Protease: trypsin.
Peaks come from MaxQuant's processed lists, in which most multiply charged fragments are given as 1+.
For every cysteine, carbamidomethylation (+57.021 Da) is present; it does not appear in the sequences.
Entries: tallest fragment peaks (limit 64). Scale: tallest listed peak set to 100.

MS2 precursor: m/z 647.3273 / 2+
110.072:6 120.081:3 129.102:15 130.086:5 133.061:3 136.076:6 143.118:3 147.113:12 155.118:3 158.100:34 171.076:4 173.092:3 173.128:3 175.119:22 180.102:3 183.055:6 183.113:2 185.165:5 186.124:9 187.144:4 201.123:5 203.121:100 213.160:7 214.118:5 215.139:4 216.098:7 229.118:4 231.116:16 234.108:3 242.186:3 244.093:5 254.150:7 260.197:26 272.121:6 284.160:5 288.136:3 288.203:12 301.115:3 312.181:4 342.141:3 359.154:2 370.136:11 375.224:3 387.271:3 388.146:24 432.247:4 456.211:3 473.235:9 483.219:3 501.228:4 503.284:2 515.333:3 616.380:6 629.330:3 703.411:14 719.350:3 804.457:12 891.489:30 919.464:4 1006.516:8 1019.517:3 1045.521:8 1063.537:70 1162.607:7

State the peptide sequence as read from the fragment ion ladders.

The 2+ precursor at m/z 647.3273 corresponds to a neutral mass of 1292.640 Da.

Reading the y ions from the C-terminus, with water plus a proton (19.018) as the start:
y1 175.119: +156.101 = R
y2 288.203: +113.084 = L/I
y3 387.271: +99.068 = V
y4 515.333: +128.062 = Q
y5 616.380: +101.047 = T
y6 703.411: +87.031 = S
y7 804.457: +101.046 = T
y8 891.489: +87.032 = S
y9 1006.516: +115.027 = D
y10 1063.537: +57.021 = G
y11 1162.607: +99.070 = V
Gap between the last y ion and the whole peptide (MH+): 131.04 = M

b-ion series, N-terminus onward, starting at 1.007 (a proton):
b2 231.116: +230.109 = a mass that would fit E + T, or M + V
b3 288.136: +57.020 = G

With a calculated mass of 1292.639 Da, MVGDSTSTQVLR is the matched peptide. Telling L from I takes more than these masses.

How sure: almost certain, 99%
Explained peaks:
- 175.119: y1
- 185.165: internal VL-CO
- 203.121: a2
- 213.160: internal VL
- 231.116: b2
- 288.136: b3
- 288.203: y2
- 359.154: internal VGDS
- 387.271: y3
- 515.333: y4
- 616.380: y5
- 703.411: y6
- 804.457: y7
- 891.489: y8
- 1006.516: y9
- 1045.521: y10-H2O
- 1063.537: y10
- 1162.607: y11